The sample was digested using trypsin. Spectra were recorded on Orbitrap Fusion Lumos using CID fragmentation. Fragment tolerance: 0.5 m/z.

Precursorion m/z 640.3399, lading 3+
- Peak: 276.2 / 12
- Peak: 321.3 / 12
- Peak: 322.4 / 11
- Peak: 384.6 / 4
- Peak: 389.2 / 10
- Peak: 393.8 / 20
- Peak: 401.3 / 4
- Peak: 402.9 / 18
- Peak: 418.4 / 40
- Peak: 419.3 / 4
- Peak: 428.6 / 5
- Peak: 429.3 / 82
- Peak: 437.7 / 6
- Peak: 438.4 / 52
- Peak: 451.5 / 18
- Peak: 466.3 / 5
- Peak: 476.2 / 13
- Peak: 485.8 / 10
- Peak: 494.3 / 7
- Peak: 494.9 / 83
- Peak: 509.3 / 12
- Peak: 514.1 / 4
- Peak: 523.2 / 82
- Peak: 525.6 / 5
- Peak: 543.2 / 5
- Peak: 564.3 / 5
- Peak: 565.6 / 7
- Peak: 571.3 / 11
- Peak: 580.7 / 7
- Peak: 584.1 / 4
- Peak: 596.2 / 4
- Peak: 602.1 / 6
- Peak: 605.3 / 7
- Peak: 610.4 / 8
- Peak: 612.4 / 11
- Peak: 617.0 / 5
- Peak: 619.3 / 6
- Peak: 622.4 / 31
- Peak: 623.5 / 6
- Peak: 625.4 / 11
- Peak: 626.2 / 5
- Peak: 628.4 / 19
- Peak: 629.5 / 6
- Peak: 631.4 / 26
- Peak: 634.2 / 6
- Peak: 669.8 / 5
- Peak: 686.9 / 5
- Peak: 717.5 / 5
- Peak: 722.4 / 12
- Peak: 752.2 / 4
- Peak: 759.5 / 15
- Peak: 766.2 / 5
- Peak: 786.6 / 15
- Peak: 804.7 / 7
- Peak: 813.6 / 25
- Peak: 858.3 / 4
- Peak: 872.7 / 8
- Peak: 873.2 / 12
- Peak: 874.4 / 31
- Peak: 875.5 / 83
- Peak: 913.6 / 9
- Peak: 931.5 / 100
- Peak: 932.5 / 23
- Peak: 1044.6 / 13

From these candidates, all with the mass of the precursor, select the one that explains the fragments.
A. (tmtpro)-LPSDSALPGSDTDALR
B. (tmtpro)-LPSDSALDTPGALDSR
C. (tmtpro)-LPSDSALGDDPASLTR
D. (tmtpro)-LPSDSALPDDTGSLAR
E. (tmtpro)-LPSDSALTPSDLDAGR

(C)
Looking at matched b and y ions, we get 10 for A, 9 for B, 16 for C, 9 for D and 9 for E.

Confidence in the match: almost certain
Ions assigned:
mz,ion
276.2,y2
389.2,y3
476.2,y4
759.5,y7
874.4,y8
437.7,y8^2+
931.5,y9
466.3,y9^2+
1044.6,y10
418.4,b1
717.5,b4
402.9,b5^2+
875.5,b6
494.9,b7^2+
686.9,b11^2+
722.4,b12^2+
873.2,b15^2+
813.6,b14-18^2+
523.2,y10^2+ or b8^2+
419.3,b1 13C
932.5,y9 13C